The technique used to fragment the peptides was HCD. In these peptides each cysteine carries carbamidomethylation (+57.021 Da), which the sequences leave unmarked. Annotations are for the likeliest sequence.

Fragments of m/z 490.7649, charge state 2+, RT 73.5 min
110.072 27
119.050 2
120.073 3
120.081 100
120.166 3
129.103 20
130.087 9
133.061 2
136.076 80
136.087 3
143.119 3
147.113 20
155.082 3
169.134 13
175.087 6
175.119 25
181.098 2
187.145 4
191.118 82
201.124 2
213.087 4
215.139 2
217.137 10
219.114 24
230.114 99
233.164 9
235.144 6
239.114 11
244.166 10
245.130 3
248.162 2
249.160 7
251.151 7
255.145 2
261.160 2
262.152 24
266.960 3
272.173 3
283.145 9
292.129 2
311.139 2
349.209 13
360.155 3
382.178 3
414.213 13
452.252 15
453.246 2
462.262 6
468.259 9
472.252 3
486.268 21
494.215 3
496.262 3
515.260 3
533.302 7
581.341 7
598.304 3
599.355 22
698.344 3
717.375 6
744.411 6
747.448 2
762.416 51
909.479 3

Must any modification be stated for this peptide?
No, none to report.

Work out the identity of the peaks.
y1 at 147.113 | y2 at 248.162 | y3 at 349.209 | y4 at 486.268 | y5 at 599.355 | y6 at 762.416 | y7 at 909.479 | b2 at 219.114 | b3 at 382.178 | y1-H2O at 129.103 | y1-NH3 at 130.087 | y4-H2O at 468.259 | y5-H2O at 581.341 | y6-H2O at 744.411 | a2 at 191.118 | internal HT at 239.114 | internal LH at 251.151 | internal FY-CO at 283.145 | internal FY at 311.139 | internal YLH at 414.213 | internal LHTT at 453.246 | internal YLHT at 515.260 | immonium H at 110.072 | immonium F at 120.081 | immonium Y at 136.076

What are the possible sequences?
{"AFYLHTTK": "very strong"}

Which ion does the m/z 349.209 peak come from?
The ion y3 gives the peak at m/z 349.209; it corresponds to the last 3 residues (TTK), charge 1+.